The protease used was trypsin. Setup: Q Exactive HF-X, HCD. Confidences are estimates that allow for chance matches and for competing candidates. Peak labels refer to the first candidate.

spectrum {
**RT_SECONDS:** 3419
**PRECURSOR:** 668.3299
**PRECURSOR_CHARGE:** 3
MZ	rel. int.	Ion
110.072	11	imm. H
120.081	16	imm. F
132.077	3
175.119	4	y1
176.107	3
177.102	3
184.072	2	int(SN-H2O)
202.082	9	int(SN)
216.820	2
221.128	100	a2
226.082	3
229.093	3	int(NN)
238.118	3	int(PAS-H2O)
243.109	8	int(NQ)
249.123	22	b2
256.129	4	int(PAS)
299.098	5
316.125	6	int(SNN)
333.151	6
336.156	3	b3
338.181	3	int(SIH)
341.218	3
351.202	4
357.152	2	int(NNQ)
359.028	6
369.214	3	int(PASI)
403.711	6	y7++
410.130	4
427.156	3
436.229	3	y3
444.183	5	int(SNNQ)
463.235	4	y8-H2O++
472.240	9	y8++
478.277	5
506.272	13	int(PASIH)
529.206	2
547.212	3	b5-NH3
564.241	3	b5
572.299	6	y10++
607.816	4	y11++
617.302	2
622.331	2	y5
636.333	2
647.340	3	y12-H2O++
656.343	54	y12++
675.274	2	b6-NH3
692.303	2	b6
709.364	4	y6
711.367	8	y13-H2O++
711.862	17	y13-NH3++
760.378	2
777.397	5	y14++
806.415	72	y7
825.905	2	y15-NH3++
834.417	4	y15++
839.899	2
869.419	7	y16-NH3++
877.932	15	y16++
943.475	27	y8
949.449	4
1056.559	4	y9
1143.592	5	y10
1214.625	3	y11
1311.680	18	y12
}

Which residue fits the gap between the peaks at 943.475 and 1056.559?
A residue mass of 113.084, that of leucine or isoleucine (L/I), matches the observed gap of 113.084.

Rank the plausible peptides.
1) TFSNNQPASIHPSSVNFR (99%)